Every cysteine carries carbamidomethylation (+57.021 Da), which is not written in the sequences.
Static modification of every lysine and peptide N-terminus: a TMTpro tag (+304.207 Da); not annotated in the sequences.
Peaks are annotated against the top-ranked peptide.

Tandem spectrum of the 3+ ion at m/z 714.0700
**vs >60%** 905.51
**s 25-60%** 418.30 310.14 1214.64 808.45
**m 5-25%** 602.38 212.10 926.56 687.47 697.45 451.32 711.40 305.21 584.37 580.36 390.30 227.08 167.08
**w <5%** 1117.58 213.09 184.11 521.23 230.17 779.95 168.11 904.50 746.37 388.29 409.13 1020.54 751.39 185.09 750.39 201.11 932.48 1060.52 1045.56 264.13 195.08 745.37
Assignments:
* 451.32 = y(1) +K
* 580.36 = y(2) +E
* 711.40 = y(3) +M
* 808.45 = y(4) +P
* 905.51 = y(5) +P
* 1020.54 = y(6) +D
* 1117.58 = y(7) +P
* 1214.64 = y(8) +P
* 418.30 = b(1) +L
* 602.38 = b(3) +PS
* 926.56 = b(6) +IPN
* 584.37 = b(3)-H2O
* 697.45 = b(4)-H2O
* 390.30 = a(1)
* 167.08 = int. PS-H2O
* 184.11 = int. PN-CO
* 185.09 = int. PS
* 212.10 = int. PN
* 213.09 = int. PD
* 310.14 = int. PPD
* 521.23 = int. PNPPD
* 305.21 = intact tag
Peptide call: LPSIPNPPDPPMEK
ID confidence: 99%
Runners-up: nothing close
Modifications: only the fixed ones; Chemical formula: C85[13C]14H160N18[15N]4O27S; Monoisotopic mass: 2139.1895 Da; Explained intensity: 87%; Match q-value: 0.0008; From protein: RB binding protein 6, ubiquitin ligase (Rbbp6, A0ABK0LEQ4); Observed mass: 2139.188 Da; Order taken from the database: P2-S3, I4-N6

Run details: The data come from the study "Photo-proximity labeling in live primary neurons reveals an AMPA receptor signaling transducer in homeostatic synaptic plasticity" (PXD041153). The origin of the sample is Rattus norvegicus. Sample conditions: material: primary neurons. The digestion used trypsin. Instrument of acquisition: Orbitrap Exploris 480. Charge deconvolution was applied to those fragments whose charge was readable.